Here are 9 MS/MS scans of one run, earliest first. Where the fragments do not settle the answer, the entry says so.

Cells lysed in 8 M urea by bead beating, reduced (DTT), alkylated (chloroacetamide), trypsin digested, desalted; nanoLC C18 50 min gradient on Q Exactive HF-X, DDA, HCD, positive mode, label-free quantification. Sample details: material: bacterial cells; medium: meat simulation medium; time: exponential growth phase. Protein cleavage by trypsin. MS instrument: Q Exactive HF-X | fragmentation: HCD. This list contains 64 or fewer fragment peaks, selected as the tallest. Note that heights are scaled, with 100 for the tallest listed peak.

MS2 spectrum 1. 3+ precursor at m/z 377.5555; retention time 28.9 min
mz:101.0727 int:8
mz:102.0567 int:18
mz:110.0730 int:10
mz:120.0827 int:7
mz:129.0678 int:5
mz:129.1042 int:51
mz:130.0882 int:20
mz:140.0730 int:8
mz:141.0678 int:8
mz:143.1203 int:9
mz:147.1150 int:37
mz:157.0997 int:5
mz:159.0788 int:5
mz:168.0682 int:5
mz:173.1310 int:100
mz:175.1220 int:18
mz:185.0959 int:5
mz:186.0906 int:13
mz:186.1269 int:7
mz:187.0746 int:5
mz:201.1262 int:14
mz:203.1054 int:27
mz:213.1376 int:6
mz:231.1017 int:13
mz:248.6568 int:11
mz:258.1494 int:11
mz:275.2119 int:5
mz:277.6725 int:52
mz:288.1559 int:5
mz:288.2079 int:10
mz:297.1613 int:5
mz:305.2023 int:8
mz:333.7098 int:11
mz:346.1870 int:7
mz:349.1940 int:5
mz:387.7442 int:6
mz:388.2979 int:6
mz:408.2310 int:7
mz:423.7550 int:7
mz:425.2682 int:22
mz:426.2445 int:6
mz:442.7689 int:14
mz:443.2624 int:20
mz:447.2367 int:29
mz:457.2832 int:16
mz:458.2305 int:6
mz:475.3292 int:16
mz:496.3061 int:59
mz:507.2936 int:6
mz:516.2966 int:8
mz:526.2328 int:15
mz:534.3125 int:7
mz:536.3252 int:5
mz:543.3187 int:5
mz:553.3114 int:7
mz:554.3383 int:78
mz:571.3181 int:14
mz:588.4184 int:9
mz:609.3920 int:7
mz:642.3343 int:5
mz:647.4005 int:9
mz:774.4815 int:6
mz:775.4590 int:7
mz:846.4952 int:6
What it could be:
1) VGGAAQIK[Carbamidomethyl]AMK (confidence 0.75)
Annotation: 101.0727 is imm. Q, 129.1042 is a2, 130.0882 is y1-NH3, 147.1150 is y1, 157.0997 is b2, 186.1269 is a3, 349.1940 is y3, 423.7550 is y7++, 516.2966 is y10++, 534.3125 is y4, 647.4005 is y5, 775.4590 is y6, 846.4952 is y7

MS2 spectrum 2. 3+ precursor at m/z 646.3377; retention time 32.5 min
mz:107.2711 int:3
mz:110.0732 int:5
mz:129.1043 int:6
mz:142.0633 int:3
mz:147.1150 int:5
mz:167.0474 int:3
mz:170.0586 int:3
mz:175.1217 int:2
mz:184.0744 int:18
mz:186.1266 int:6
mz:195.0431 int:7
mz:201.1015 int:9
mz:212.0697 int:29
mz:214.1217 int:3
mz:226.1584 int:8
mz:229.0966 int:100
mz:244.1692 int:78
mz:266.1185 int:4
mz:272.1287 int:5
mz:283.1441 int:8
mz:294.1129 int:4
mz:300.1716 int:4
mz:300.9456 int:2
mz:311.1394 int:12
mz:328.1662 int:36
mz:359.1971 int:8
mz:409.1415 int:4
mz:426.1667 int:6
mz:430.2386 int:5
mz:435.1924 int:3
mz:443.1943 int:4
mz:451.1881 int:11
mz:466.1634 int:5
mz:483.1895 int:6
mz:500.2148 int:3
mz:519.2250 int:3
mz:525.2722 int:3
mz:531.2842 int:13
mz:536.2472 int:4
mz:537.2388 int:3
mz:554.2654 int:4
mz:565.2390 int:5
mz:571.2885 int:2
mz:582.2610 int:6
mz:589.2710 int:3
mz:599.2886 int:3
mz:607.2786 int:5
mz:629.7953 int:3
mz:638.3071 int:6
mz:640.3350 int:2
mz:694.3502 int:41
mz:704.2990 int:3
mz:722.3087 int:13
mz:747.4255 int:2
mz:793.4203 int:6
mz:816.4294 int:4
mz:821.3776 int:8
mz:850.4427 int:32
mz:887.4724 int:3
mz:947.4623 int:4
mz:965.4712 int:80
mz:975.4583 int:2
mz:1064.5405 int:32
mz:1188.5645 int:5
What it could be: not identified

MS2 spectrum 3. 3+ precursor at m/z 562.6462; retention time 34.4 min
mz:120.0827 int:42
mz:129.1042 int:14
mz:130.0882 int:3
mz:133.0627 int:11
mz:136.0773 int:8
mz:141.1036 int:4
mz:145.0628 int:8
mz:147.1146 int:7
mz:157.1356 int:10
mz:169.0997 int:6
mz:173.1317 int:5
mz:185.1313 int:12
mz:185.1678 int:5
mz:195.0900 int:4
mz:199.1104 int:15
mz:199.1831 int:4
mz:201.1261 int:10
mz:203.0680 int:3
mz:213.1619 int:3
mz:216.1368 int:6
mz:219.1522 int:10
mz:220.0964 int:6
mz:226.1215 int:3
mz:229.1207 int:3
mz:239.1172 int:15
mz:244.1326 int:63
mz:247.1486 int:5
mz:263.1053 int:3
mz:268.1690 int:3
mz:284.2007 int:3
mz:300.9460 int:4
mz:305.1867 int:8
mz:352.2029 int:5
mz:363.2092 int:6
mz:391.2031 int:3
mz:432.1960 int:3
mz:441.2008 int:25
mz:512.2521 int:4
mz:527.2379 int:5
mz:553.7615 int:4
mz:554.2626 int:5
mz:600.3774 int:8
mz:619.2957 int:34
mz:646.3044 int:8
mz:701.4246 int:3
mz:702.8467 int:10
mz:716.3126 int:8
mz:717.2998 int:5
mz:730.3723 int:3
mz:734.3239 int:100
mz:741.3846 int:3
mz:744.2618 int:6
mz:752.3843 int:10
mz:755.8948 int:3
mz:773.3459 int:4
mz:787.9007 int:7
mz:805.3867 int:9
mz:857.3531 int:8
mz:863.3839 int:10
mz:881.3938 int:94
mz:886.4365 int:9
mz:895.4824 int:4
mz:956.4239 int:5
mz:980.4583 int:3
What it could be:
1) ILDKEGN[Deamidated]DVTPDKLK (confidence 0.35)
Annotation: 130.0882 is y1-NH3, 147.1146 is y1, 199.1831 is a2, 600.3774 is y5, 701.4246 is y6, 730.3723 is y13++

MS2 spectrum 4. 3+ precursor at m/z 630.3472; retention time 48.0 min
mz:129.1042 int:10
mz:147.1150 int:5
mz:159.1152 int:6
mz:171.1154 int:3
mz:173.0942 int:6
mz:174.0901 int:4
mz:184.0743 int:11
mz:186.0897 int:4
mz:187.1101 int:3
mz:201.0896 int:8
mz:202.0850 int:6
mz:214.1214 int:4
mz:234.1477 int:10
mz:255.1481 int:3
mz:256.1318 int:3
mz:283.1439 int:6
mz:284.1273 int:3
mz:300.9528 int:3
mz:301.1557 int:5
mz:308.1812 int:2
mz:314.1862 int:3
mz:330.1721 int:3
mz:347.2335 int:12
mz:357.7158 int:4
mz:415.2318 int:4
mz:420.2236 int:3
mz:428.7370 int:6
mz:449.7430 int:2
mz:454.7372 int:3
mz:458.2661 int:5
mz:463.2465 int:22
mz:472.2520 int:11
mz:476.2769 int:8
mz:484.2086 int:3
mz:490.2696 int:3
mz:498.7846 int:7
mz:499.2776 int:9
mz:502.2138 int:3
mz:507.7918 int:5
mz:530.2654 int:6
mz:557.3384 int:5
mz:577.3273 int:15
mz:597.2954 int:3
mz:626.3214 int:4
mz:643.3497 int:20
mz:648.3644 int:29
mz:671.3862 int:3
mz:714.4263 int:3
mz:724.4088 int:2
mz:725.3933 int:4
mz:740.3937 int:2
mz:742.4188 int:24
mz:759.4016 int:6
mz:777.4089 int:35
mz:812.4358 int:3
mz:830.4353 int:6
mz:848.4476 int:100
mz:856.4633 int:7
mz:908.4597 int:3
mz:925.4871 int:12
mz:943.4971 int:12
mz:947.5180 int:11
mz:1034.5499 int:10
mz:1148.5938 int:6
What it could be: unidentified

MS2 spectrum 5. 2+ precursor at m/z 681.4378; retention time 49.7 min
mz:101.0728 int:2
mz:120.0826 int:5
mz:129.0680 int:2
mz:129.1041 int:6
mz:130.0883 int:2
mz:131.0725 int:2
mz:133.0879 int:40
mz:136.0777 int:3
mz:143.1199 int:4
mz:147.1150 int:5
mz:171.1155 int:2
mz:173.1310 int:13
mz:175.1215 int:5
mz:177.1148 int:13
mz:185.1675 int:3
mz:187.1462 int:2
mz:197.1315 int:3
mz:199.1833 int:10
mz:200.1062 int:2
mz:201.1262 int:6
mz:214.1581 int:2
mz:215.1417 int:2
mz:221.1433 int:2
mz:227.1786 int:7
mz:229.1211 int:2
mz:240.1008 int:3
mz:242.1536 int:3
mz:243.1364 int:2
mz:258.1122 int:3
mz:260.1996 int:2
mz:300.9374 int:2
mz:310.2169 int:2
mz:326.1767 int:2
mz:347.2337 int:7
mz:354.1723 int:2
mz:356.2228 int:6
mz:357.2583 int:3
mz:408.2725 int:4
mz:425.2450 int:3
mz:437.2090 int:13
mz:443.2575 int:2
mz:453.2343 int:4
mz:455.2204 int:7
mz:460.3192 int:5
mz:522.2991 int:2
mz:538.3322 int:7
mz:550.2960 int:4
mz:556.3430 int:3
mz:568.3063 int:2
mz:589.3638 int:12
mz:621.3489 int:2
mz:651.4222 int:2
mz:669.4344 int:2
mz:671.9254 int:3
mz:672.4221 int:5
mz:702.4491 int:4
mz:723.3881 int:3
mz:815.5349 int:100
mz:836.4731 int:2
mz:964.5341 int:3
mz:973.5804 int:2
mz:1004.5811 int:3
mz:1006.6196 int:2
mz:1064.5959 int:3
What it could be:
1) QLISHLAQLPLK via the M+1 peak (confidence 0.50)
2) Q[Deamidated]LISHLAQLPLK (confidence 0.05)
Annotation under the best match: 101.0728 is a1, 129.1041 is y1-H2O, 130.0883 is y1-NH3, 147.1150 is y1, 214.1581 is a2, 242.1536 is b2, 260.1996 is y2, 357.2583 is y3, 425.2450 is b4-NH3, 669.4344 is y6, 671.9254 is prec-H2O++, 672.4221 is prec-NH3++, 1006.6196 is y9

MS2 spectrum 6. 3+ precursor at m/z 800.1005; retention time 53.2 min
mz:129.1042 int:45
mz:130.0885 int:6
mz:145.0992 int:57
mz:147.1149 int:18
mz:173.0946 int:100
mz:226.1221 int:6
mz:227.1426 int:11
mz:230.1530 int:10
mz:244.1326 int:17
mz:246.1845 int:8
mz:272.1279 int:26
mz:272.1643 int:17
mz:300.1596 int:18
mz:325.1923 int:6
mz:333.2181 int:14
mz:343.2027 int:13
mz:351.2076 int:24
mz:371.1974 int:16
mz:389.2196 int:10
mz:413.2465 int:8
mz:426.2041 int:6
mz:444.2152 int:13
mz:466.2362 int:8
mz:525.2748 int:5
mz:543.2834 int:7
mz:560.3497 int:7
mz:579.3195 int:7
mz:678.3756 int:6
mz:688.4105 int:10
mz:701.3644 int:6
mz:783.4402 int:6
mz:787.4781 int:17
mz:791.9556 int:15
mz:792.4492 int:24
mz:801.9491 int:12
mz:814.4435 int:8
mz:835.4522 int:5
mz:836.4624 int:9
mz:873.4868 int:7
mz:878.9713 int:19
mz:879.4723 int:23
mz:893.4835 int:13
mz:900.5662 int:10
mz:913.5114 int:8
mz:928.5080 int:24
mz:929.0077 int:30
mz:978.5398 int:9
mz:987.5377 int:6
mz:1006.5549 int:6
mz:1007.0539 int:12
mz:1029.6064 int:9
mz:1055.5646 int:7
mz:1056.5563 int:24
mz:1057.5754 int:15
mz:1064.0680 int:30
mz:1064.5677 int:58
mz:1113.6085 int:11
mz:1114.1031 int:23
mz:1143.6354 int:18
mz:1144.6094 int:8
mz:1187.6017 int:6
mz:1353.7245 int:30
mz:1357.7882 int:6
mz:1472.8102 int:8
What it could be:
1) TAVN[Deamidated]GVVSSTKPLSYGGTVIDGFK (confidence 0.98)
Mass error: +15.4 ppm | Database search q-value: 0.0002
Annotation: 129.1042 is y1-H2O, 130.0885 is y1-NH3, 145.0992 is a2, 147.1149 is y1, 173.0946 is b2, 230.1530 is internal TK, 272.1279 is internal VN[Deamidated]G, 272.1643 is b3, 343.2027 is internal GVVS, 351.2076 is y3, 371.1974 is internal VN[Deamidated]GV, 426.2041 is b5-H2O, 444.2152 is b5, 466.2362 is y4, 525.2748 is b6-H2O, 543.2834 is b6, 579.3195 is y5, 835.4522 is y16++, 836.4624 is y8, 878.9713 is y17++, 879.4723 is y17++ isotope, 893.4835 is y9, 928.5080 is y18++, 929.0077 is y18++ isotope, 1006.5549 is y20++, 1007.0539 is y20++ isotope, 1056.5563 is y10, 1064.0680 is y21++, 1064.5677 is y21++ isotope, 1113.6085 is y22++, 1114.1031 is y22++ isotope, 1353.7245 is y13

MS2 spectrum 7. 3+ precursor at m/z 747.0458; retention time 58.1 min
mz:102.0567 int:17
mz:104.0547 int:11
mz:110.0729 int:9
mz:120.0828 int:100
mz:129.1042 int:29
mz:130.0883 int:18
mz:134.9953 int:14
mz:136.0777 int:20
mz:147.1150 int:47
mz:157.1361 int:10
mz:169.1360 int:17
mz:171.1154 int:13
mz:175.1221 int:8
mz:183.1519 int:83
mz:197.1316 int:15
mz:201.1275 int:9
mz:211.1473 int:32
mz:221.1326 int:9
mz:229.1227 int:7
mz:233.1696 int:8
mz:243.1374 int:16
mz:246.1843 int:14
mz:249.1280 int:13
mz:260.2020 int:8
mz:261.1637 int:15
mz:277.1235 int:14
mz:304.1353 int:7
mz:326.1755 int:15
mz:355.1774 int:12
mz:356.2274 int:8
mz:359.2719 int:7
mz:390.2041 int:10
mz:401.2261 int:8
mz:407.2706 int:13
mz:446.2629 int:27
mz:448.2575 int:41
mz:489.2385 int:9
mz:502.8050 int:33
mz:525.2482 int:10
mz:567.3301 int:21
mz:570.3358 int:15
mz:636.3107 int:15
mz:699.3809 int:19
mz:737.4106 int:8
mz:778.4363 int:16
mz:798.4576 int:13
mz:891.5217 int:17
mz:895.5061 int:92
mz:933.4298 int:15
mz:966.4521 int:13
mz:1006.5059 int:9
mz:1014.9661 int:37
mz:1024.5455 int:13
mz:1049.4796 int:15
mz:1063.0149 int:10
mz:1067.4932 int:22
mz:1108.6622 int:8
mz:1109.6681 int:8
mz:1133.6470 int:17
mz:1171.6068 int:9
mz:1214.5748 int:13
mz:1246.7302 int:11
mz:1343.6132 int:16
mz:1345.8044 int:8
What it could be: none found

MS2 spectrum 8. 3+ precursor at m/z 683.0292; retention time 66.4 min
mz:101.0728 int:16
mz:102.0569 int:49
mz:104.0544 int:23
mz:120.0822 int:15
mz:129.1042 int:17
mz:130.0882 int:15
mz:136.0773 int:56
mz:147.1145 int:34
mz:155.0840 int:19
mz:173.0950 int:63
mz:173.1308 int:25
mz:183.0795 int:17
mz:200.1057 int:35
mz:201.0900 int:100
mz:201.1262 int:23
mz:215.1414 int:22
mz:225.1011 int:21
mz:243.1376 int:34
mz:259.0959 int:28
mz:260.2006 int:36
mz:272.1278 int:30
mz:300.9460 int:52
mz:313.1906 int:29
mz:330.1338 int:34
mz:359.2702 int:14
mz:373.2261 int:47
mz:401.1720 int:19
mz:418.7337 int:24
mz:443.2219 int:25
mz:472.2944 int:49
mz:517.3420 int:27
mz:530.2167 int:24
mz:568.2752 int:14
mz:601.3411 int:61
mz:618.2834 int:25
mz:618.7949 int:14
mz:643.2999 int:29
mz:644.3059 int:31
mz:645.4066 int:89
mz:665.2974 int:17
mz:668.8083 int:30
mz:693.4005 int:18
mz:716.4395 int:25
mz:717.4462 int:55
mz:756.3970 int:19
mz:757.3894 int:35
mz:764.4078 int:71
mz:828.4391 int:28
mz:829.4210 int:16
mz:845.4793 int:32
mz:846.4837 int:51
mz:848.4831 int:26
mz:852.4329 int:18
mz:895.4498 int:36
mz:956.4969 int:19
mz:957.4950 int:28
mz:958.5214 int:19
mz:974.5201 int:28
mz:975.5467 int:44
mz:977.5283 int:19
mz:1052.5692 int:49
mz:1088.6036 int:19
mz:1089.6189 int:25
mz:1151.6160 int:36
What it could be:
1) SIIEHIMLDVMYEVPTR via the M+1 peak (confidence 0.90)
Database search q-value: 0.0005 | Taxon: Brochothrix thermosphacta
Annotation: 102.0569 is imm. E, 104.0544 is imm. M, 136.0773 is imm. Y, 173.1308 is a2, 201.1262 is b2, 373.2261 is y3, 472.2944 is y4, 601.3411 is y5, 693.4005 is b6, 764.4078 is y6, 895.4498 is y7, 1052.5692 is b9, 1151.6160 is b10

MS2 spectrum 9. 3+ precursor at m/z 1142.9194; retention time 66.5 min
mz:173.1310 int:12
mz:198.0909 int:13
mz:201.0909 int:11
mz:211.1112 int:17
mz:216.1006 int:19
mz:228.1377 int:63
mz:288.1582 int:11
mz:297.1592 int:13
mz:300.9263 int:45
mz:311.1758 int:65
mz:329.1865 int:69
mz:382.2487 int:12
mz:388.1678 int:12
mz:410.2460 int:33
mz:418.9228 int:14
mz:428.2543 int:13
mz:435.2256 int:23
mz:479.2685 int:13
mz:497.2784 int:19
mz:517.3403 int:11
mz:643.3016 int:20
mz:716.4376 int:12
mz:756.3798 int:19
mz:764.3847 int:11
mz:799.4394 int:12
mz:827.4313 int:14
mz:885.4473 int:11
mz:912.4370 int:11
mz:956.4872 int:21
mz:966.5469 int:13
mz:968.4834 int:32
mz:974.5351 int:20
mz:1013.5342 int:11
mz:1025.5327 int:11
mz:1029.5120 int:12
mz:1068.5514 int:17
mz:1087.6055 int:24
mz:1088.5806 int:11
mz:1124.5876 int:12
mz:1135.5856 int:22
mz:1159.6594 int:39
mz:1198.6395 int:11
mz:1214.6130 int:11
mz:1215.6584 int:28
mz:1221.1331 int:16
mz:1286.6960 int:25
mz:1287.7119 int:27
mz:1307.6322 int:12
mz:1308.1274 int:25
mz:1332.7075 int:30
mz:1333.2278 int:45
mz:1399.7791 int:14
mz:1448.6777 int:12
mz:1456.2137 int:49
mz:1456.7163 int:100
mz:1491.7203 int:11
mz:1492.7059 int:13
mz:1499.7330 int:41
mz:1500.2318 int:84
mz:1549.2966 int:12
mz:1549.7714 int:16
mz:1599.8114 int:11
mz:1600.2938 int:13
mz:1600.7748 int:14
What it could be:
1) INTVSPTVLDESWSIYKDYFVGFETVSSNK via the M+1 peak (confidence 0.90)
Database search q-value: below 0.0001
Annotation: 211.1112 is b2-NH3, 228.1377 is b2, 288.1582 is internal TVS, 311.1758 is b3-H2O, 329.1865 is b3, 410.2460 is b4-H2O, 428.2543 is b4, 435.2256 is y4, 497.2784 is b5-H2O, 764.3847 is y7, 968.4834 is y9, 1214.6130 is y11, 1307.6322 is y22++, 1308.1274 is y22++ isotope, 1456.2137 is y25++, 1456.7163 is y25++ isotope, 1492.7059 is y13, 1499.7330 is y26++, 1500.2318 is y26++ isotope, 1549.2966 is y27++, 1599.8114 is y28++